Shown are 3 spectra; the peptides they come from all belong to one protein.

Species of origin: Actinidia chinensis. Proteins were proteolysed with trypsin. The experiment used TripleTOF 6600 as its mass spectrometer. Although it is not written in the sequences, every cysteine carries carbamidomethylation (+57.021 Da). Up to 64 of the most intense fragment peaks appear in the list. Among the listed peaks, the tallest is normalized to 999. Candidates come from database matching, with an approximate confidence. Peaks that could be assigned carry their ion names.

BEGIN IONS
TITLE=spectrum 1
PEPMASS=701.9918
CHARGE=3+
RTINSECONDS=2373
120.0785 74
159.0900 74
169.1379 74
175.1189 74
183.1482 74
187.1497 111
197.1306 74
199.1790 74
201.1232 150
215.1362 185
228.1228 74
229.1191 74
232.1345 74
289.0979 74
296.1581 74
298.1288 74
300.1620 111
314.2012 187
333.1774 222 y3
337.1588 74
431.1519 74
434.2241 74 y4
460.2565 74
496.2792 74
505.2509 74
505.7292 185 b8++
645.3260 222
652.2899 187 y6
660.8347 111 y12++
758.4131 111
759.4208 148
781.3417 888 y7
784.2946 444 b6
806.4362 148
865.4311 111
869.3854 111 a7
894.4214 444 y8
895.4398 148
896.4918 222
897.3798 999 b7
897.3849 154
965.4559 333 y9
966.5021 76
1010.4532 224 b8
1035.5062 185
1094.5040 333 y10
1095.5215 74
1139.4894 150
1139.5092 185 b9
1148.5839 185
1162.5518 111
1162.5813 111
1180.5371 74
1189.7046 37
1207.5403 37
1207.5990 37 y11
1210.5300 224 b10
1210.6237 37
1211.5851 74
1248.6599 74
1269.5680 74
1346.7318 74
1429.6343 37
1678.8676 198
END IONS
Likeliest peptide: VHCEEELIEAIEM(+15.99)ATGEK
Confidence: 99%

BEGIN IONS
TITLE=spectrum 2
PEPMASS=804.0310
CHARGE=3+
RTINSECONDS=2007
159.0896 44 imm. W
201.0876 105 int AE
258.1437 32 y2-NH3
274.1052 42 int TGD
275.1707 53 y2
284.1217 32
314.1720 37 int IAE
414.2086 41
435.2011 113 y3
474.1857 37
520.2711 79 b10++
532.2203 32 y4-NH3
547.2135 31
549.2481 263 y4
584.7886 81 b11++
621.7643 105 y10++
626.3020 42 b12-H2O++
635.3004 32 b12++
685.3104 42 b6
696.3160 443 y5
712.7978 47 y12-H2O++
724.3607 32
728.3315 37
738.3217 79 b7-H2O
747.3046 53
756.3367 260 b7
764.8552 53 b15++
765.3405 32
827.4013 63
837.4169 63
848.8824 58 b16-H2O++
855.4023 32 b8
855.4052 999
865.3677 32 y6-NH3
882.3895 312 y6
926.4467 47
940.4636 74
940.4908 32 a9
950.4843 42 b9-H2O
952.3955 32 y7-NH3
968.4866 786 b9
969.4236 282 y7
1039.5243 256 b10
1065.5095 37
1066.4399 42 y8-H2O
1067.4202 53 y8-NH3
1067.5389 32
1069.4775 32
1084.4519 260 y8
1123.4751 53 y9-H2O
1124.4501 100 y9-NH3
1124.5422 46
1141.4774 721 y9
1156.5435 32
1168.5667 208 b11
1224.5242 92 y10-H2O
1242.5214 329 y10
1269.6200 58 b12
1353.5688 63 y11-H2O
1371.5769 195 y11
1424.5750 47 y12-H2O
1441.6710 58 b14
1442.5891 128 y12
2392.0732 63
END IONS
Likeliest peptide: MLSHDTAVIAETGDSWFNCQK
Confidence: 99%

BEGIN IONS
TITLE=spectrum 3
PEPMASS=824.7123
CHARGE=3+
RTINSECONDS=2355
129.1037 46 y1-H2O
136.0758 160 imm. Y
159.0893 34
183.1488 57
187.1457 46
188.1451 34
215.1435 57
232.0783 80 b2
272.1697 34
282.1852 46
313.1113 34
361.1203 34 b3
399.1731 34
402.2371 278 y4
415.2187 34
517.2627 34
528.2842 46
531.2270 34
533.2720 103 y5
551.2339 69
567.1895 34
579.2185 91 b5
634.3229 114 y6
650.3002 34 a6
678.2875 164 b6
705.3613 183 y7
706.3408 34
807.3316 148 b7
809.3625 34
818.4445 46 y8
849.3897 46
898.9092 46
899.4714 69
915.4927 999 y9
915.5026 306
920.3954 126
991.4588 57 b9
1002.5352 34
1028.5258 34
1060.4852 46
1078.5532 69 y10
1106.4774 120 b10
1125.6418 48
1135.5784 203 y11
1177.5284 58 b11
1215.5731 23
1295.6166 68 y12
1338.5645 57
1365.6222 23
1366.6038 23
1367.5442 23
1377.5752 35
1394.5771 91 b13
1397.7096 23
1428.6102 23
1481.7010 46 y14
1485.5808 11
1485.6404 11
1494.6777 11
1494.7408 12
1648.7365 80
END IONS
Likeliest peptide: ACEAFVELADACGYPLATMPSAK
Confidence: 99%

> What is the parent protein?
pyruvate decarboxylase (CEY00_Acc25802, A0A2R6PPS6).

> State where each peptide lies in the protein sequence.
ACEAFVELADACGYPLATMPSAK (265-287), MLSHDTAVIAETGDSWFNCQK (417-437), VHCEEELIEAIEMATGEK (548-565).

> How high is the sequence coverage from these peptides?
62 of the 603 residues, or 10%.